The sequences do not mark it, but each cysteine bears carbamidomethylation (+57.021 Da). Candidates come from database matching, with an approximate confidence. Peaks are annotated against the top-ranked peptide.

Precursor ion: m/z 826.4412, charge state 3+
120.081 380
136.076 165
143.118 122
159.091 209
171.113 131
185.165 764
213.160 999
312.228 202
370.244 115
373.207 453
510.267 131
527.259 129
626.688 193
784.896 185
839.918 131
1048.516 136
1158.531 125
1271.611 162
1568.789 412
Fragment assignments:
| m/z | ion |
|---|---|
| 373.207 | y3 +PEK |
| 510.267 | y4 +H |
| 1158.531 | y10 |
| 1271.611 | y11 +L |
| 1568.789 | y14 +PTV |
| 784.896 | y14^2+ |
| 213.160 | b2 +VI |
| 312.228 | b3 +V |
| 839.918 | y15-18^2+ |
| 185.165 | a2 |
| 143.118 | internal VA-28 |
| 171.113 | internal VA |
| 120.081 | imm F |
Call: VIVAGGLGNQPTVLETAEAFHPEK (strong)
Calculated monoisotopic mass: 2476.2962 Da
Share of listed intensity explained: 82%
Bond coverage: 7 of 23
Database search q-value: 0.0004
Protein match: Kelch domain-containing protein 8A (Klhdc8a, Q91XA8)
Protein's organism: Mus musculus
Stretches of unproven order: V1-I2, A4-Q10, P11-V13, E15-F20, P22-K24

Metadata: The biological material was derived from Mus musculus. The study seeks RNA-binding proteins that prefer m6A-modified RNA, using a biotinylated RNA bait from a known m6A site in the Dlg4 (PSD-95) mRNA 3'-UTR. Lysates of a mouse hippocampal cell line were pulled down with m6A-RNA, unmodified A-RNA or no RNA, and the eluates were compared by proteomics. The enzyme used for digestion was trypsin. MS used: Q Exactive HF.